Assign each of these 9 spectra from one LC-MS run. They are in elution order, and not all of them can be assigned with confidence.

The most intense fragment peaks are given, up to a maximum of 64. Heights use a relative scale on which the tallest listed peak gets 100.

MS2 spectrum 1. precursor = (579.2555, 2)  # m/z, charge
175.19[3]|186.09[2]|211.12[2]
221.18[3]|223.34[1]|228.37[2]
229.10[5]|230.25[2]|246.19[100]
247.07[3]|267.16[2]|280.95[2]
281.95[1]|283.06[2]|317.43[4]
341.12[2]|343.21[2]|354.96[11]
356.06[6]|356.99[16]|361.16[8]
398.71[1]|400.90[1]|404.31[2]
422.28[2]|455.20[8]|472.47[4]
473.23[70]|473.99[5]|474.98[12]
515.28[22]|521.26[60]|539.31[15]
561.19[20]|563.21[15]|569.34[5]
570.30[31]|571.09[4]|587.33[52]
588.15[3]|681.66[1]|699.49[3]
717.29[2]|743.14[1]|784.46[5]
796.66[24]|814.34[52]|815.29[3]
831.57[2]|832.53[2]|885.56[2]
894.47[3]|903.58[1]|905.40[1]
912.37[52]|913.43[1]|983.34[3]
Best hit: (tmt)-SSS(ph)PEDAR 0.98
Peak annotations: y1 +R 175.19, y2 +A 246.19, y3 +D 361.16, y5 +PE 587.33, b6 912.37, b7 +A 983.34, y2-NH3 229.10, y5-H2O 569.34, b3-H3PO4 473.23, b5-H3PO4 699.49, b6-H3PO4 814.34, b6-H2O 894.47, y5 iso1 588.15, b6-H3PO4 iso1 815.29, b6 iso1 913.43

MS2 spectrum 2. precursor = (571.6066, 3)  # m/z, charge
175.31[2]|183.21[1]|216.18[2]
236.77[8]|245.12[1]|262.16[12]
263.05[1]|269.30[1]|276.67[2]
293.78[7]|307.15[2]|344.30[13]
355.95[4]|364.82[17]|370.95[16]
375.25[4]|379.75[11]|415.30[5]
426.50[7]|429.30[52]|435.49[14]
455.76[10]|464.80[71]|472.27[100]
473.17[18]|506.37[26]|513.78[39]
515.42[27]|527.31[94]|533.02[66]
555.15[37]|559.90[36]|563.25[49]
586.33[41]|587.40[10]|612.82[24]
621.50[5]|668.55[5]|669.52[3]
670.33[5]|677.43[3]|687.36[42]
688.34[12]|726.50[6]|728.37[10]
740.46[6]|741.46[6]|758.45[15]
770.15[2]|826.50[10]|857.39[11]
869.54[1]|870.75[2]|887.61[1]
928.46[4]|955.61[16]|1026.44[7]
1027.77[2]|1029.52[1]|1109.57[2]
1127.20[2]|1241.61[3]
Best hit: (tmt)-NLS(ph)SDEATNPISR 0.75; else (tmt)-NLSS(ph)DEATNPISR 0.25
These differ only in where the modification sits.
Peak annotations (best match): y2 +SR 262.16, y3 +I 375.25, y4 +P 472.27, y4^2 236.77, y5 +N 586.33, y5^2 293.78, y6 +T 687.36, y7 +A 758.45, y7^2 379.75, b5 826.50, b7 +EA 1026.44, b7^2 513.78, b9 +TN 1241.61, b11^2 +PI 726.50, b12^2 +S 770.15, y7-H2O 740.46, y7-H2O^2 370.95, y8-H2O^2 435.49, b5-H3PO4 728.37, b5-H3PO4^2 364.82, b6-H3PO4 857.39, b7-H3PO4 928.46, b7-H3PO4^2 464.80, b8-H3PO4 1029.52, b8-H3PO4^2 515.42, b8-H2O^2 555.15, b11-H3PO4^2 677.43, a2 429.30, y6^2 or b1 344.30, y4 iso1 473.17, y5 iso1 587.40, y6 iso1 688.34

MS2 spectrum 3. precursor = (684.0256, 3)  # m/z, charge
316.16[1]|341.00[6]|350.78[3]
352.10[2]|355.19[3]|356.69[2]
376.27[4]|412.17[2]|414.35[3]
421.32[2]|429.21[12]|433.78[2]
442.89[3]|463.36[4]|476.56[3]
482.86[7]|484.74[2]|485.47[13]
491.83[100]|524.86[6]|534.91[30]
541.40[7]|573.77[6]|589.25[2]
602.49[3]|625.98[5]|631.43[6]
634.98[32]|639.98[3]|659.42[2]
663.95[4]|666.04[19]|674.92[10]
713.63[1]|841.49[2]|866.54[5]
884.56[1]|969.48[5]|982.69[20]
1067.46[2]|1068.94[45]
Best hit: (tmt)-ALPDSQQVPSS(ph)PASK(tmt) 0.95
Peak annotations: y1 +K(tmt) 376.27, y2 +S 463.36, y4 +PA 631.43, y7 +PSS(ph) 982.69, y7^2 491.83, y8^2 +V 541.40, b2 +(tmt)-AL 414.35, b6 841.49, b7 +Q 969.48, b7^2 485.47, b8^2 +V 534.91, y5-H3PO4^2 350.78, y7-H3PO4 884.56, y7-H3PO4^2 442.89, y7-H2O^2 482.86, y11-H3PO4^2 663.95, y14-H2O^2 866.54

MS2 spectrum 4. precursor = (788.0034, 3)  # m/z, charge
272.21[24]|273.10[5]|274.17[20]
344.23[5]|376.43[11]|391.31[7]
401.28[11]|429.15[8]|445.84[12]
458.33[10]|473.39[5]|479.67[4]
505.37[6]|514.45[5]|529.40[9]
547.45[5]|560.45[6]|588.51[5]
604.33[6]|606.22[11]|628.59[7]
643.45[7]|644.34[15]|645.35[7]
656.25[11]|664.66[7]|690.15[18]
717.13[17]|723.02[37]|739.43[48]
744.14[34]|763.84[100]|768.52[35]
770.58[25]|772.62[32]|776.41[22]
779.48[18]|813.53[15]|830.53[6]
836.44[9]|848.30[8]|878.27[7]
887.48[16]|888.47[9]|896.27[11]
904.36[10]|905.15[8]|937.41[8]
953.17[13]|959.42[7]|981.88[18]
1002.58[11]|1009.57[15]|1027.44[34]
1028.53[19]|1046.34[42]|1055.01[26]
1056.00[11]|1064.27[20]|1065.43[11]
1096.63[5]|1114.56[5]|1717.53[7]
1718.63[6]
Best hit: (tmt)-SSS(ph)EITLSEC(cam)DAEDAGEPR 0.50; else (tmt)-SS(ph)SEITLSEC(cam)DAEDAGEPR 0.40; else (tmt)-S(ph)SSEITLSEC(cam)DAEDAGEPR 0.05
These differ only in where the modification sits.
Peak annotations (best match): y2 +PR 272.21, y3 +E 401.28, y4 +G 458.33, y5 +A 529.40, y6 +D 644.34, y9 +DAE 959.42, y10^2 +C(cam) 560.45, b5 813.53, b7 +TL 1027.44, b7^2 514.45, b8 +S 1114.56, b15^2 953.17, b16^2 +G 981.88, b17^2 +E 1046.34, y16-H2O^2 887.48, b3-H3PO4 473.39, b7-H2O 1009.57, b8-H2O 1096.63, b15-H3PO4^2 904.36, a2 376.43, y16^2 or b6-H2O 896.27, y6 iso1 645.35, b7 iso1 1028.53

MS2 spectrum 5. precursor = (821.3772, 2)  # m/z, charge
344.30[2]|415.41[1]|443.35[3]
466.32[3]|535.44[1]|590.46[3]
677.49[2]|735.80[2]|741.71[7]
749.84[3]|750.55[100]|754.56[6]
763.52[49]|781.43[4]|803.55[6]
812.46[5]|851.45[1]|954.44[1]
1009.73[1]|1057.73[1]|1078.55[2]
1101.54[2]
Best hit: (tmt)-NVFSSSGTS(ph)FSGR 0.80; else (tmt)-NVFSSSGTSFS(ph)GR 0.05; else anything else 0.15
These differ only in where the modification sits.
Peak annotations (best match): y4 466.32, b1 +(tmt)-N 344.30, b2 +V 443.35, b3 +F 590.46, b4 +S 677.49, b6 +SS 851.45, y5-H3PO4 535.44, y10-H3PO4 954.44, y11-H3PO4 1101.54, b9-H3PO4 1078.55, a2 415.41, prec-H2O^2 812.46

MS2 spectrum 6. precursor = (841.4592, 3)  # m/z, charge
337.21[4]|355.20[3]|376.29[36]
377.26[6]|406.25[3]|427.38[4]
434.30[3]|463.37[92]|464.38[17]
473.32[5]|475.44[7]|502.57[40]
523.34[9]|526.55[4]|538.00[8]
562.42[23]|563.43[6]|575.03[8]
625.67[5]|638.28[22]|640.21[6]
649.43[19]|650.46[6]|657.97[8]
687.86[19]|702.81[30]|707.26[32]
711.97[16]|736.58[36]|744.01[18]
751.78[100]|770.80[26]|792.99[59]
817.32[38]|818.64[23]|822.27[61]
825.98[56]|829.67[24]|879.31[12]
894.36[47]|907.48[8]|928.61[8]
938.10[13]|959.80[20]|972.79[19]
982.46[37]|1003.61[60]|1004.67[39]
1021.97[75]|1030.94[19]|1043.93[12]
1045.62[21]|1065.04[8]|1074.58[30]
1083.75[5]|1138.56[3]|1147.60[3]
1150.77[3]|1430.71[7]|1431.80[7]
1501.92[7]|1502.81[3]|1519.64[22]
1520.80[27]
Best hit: (tmt)-LQQQAALS(ph)PTTAPAVSSVSK(tmt) 0.90
Peak annotations: y1 +K(tmt) 376.29, y2 +S 463.37, y3 +V 562.42, y4 +S 649.43, y5 +S 736.58, y8 +PAV 1003.61, y8^2 502.57, y9 +A 1074.58, y9^2 538.00, y12^2 +PTT 687.86, y13^2 +S(ph) 770.80, b7 982.46, b12 1519.64, b15^2 +PAV 894.36, b18^2 +SSV 1030.94, b10-H3PO4^2 625.67, b11-H2O 1430.71, b12-H2O 1501.92, b16-H2O^2 928.61, b19-H2O^2 1065.04, y14-H2O^2 or y6-NH3 818.64, y1 iso1 377.26, y2 iso1 464.38, y3 iso1 563.43, y4 iso1 650.46, y8 iso1 1004.67, b11-H2O iso1 1431.80, b12-H2O iso1 1502.81

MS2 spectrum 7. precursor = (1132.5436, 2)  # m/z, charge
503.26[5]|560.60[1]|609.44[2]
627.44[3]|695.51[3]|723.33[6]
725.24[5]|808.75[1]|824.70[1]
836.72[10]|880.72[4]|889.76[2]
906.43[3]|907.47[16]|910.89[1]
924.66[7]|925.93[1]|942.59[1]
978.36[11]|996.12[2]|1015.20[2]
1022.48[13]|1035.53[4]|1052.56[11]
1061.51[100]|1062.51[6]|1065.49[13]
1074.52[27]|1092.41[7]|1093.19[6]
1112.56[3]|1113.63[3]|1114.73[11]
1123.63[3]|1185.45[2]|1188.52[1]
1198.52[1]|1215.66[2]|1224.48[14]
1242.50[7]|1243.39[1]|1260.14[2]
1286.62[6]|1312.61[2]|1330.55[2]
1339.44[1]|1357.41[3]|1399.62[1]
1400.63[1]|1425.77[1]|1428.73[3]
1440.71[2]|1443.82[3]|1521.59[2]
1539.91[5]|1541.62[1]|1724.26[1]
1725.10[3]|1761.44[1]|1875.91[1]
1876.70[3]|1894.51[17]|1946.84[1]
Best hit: (tmt)-GSEGYLAATYPTVGQTS(ph)PR 0.90; else (tmt)-GSEGYLAATYPTVGQT(ph)SPR 0.05
These differ only in where the modification sits.
Peak annotations (best match): y6 725.24, y9 +PTV 1022.48, y11 +TY 1286.62, y13 +AA 1428.73, b3 +(tmt)-GSE 503.26, b5 +GY 723.33, b7 +LA 907.47, b8 +A 978.36, b10 +TY 1242.50, b12 +PT 1440.71, b13 +V 1539.91, y6-H3PO4 627.44, y9-H3PO4 924.66, y11-H3PO4 1188.52, y14-H3PO4 1443.82, b9-H2O 1061.51, b10-H2O 1224.48, prec-H2O^2 1123.63, b9-H2O iso1 1062.51, b10 iso1 1243.39

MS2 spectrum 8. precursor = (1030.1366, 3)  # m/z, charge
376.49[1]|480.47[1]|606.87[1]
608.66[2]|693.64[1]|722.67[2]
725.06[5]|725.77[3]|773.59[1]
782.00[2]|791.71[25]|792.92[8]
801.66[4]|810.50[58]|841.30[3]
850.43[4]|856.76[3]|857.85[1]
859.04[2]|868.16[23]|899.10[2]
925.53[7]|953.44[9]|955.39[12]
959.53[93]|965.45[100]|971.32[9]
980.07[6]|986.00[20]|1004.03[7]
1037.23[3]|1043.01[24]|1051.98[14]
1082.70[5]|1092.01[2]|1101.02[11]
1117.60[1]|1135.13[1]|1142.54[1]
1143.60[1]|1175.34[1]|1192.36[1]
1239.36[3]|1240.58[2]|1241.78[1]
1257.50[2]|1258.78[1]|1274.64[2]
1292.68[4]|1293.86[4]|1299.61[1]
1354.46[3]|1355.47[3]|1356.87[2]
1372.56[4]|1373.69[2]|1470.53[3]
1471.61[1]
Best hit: (tmt)-SYQNS(ph)PSS(ph)DDGIRPLPEYSTEK(tmt) 0.45; else (tmt)-SYQNS(ph)PS(ph)SDDGIRPLPEYSTEK(tmt) 0.40; else (tmt)-SYQNSPS(ph)S(ph)DDGIRPLPEYSTEK(tmt) 0.10
These differ only in where the modification sits.
Peak annotations (best match): y7 1082.70, y10^2 +RPL 725.06, y16^2 1051.98, y17^2 +P 1101.02, b9 1355.47, b10 +D 1470.53, y9-H2O 1274.64, y15-H3PO4^2 959.53, y16-H2O^2 1043.01, b9-H3PO4 1257.50, b10-H3PO4 1372.56, b15-H3PO4^2 955.39, b10-H3PO4 iso1 1373.69, b10 iso1 1471.61

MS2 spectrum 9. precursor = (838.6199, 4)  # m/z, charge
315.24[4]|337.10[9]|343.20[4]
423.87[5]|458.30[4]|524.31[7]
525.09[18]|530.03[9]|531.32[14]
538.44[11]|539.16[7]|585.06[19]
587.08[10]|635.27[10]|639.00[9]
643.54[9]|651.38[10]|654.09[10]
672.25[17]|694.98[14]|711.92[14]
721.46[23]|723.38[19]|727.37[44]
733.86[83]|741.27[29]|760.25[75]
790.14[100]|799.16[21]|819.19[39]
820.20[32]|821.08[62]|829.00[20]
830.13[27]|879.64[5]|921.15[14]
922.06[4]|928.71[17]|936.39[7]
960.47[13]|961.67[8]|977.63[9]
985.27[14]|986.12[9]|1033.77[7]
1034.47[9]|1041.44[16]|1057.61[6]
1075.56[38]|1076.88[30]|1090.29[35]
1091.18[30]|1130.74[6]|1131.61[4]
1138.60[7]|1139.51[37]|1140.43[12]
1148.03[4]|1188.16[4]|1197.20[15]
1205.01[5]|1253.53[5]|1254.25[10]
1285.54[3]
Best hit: (tmt)-TSLSDLNDPIILS(ph)S(ph)DDDDDNDRTNRR 0.65; else (tmt)-TSLSDLNDPIILSS(ph)DDDDDNDRT(ph)NRR 0.10; else (tmt)-TSLSDLNDPIILS(ph)SDDDDDNDRT(ph)NRR 0.10
These differ only in where the modification sits.
Peak annotations (best match): y10^2 639.00, y14^2 921.15, y15^2 +L 977.63, y16^2 +I 1033.77, y20^2 1253.53, b3 +(tmt)-TSL 531.32, b7 960.47, b8 +D 1075.56, b8^2 538.44, b10 +PI 1285.54, b10^2 643.54, y15-H3PO4^2 928.71, y17-H3PO4^2 1041.44, y22-H3PO4^3 879.64, b8-H2O 1057.61, y17^3 or y18-H3PO4^3 727.37, y17^2 or y18-H3PO4^2 1090.29, b7 iso1 961.67

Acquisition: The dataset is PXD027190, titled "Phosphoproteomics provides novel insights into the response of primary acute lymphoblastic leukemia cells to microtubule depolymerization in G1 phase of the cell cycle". The sample derives from Homo sapiens. RIPA lysis, FASP trypsin/LysC digestion, TMT10-plex labelling, TiO2 and Fe-NTA phosphopeptide enrichment, basic pH RP fractionation into 18 super-fractions, nanoLC C18, Orbitrap Fusion Lumos SPS-MS3. Conditions of this sample: strain: ALL-5 primary acute lymphoblastic leukemia cells; material: cells (G1 phase, elutriated); health: acute lymphoblastic leukemia; medium: Iscove's Modified Dulbecco's Medium with supplements; extract: phosphopeptide enriched (TiO2 and Fe-NTA). Digested with trypsin. Instrument = Orbitrap Fusion Lumos. MS2 resolution: low (0.5 m/z tolerance).